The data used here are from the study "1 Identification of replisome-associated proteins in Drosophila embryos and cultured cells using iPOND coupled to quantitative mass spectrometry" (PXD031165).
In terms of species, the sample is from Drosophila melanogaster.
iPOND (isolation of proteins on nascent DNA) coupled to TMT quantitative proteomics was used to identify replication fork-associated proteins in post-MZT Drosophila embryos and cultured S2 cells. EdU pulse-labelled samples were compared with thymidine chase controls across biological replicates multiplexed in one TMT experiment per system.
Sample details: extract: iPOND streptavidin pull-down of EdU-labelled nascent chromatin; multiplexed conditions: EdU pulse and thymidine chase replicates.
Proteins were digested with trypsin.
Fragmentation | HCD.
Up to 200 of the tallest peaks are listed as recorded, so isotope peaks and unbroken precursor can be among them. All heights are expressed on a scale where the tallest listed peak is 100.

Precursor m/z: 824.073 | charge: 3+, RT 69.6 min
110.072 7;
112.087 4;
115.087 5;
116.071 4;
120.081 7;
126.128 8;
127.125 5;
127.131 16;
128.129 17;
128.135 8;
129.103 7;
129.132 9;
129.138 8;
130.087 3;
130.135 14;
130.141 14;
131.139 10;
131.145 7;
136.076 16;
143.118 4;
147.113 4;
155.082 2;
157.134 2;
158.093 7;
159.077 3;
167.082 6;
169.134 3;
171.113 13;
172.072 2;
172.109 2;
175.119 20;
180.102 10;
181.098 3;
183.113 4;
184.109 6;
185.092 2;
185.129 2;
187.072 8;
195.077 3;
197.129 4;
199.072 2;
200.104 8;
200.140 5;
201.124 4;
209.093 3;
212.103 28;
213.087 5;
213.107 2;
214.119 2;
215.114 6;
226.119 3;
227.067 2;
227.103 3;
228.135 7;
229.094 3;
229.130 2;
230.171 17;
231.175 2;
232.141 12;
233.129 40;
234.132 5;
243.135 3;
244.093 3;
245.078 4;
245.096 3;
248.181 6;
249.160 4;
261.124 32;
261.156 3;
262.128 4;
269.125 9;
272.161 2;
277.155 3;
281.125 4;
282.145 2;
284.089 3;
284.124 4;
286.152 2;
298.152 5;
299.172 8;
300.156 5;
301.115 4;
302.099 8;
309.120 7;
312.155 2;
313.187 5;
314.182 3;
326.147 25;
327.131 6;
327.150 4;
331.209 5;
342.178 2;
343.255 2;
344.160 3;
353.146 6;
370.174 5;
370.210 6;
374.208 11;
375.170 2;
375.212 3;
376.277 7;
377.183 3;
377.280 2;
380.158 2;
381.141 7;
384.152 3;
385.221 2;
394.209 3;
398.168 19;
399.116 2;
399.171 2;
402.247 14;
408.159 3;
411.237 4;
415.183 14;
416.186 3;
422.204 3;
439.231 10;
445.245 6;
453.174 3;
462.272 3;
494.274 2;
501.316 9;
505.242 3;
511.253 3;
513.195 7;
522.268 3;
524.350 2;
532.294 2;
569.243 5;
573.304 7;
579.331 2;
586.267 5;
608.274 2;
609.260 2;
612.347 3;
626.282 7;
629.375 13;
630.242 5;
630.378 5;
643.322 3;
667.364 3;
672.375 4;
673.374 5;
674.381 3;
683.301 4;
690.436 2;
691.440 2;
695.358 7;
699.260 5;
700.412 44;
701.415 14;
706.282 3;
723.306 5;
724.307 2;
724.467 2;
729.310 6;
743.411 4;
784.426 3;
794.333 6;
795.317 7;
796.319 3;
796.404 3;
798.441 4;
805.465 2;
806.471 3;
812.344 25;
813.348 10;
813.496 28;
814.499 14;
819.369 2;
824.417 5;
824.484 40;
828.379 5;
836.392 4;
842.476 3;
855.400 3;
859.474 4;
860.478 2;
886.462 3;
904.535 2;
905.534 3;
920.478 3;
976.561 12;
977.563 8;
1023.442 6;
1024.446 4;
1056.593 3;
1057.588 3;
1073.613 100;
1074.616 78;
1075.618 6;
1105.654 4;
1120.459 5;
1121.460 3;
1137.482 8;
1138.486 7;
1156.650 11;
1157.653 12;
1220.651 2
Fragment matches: 112.087 immonium R-NH3, 126.128 reporter, 127.125 reporter, 127.131 reporter, 128.129 reporter, 128.135 reporter, 129.132 reporter, 129.138 reporter, 130.135 reporter, 130.141 reporter, 131.139 reporter, 131.145 reporter, 136.076 immonium Y, 143.118 a2, 157.134 int IA-CO, 158.093 y1-NH3, 159.077 int GE-CO, 171.113 b2, 172.072 int NG, 172.109 int AQ-CO, 175.119 y1, 184.109 int PN-CO, 185.092 int DP-CO, 185.129 int IA, 187.072 int GE, 200.104 int AQ, 200.140 int NL-CO, 209.093 int EP-H2O, 212.103 int PN, 213.087 int DP, 213.107 int PN 13C, 215.114 y2-NH3, 227.067 int ED-H2O, 227.103 int EP, 228.135 int NL, 229.094 int NN, 232.141 y2, 233.129 int PY-CO, 234.132 int PY-CO 13C, 245.078 int ED, 245.096 int M[+15.9949]P, 249.160 int YI-CO, 261.124 int PY, 262.128 int PY 13C, 269.125 int PNG, 272.161 a3, 277.155 int YI, 282.145 b3-H2O, 284.089 int GED-H2O, 284.124 int GEP, 299.172 int AQV, 300.156 b3, 301.115 int NGE, 302.099 int GED, 313.187 int IAQ, 314.182 y3-NH3, 326.147 int PNN, 327.131 int DPN, 327.150 int PNN 13C, 331.209 y3, 342.178 int NNL, 370.210 int AQVA, 374.208 int PYI, 375.170 int NLM[+15.9949], 375.212 int PYI 13C, 384.152 int DPNG, 385.221 y4-NH3, 398.168 int PNGE, 399.171 int PNGE 13C, 402.247 y4, 408.159 int M[+15.9949]PY, 415.183 b4, 416.186 b4 13C, 439.231 int PNNL, 445.245 int PYIA, 501.316 y5, 573.304 int PYIAQ, 586.267 int PNNLM[+15.9949], 608.274 b6-H2O, 609.260 int PNGEPN, 612.347 y6-NH3, 626.282 b6, 629.375 y6, 630.378 y6 13C, 667.364 y12 2+, 672.375 int PYIAQV, 683.301 b7, 700.412 y7, 701.415 y7 13C, 794.333 b8-H2O, 795.317 b8-NH3, 796.319 b8-NH3 13C, 812.344 b8, 813.348 b8 13C, 813.496 y8, 814.499 y8 13C, 976.561 y9, 977.563 y9 13C, 1023.442 b10, 1024.446 b10 13C, 1056.593 y10-NH3, 1057.588 y10-NH3 13C, 1073.613 y10, 1074.616 y10 13C, 1075.618 y10 13C2, 1120.459 b11-NH3, 1121.460 b11-NH3 13C, 1137.482 b11, 1138.486 b11 13C, 1156.650 y11-CH4SO, 1157.653 y11-CH4SO 13C, 1220.651 y11
Assignment: IGEDPNGEPNNLM[+15.9949]PYIAQVAVGR
Confidence: 0.99
PTMs: oxidation on M13; Elemental formula: C106H168N30O36S; Intensity explained: 74%; Bonds covered: 19 of 22; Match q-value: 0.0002; Source protein: UDP-glucose 4-epimerase (Gale, Q9W0P5); Protein positions: 198-220; Species: Drosophila melanogaster; Observed mass: 2469.197 Da; Residues whose order the peaks leave open: I1-G2, P5-N6, P9-N10